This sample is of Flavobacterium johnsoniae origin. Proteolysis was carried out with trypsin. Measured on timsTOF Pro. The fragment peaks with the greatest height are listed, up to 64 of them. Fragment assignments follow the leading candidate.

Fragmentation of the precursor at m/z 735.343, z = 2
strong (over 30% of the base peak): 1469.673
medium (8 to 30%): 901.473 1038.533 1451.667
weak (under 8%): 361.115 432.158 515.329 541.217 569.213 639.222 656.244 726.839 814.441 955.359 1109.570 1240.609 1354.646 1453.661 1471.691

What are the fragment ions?
y4: 515.329
y7: 814.441
y8: 901.473
y9: 1038.533
y10: 1109.570
y11: 1240.609
y12: 1354.646
b3: 361.115
b4: 432.158
b5: 569.213
b6: 656.244
b9: 955.359
b6-NH3: 639.222
a5: 541.217
precursor: 1469.673

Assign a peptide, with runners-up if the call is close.
DNMAHSPSDLVQR
Estimated probability: 99%

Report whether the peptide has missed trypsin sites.
None present.

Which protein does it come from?
Protein translocase subunit SecA (secA, A0A1M5JL05), residues 280 to 292.

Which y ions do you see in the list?
y4, y7, y8, y9, y10, y11 and y12.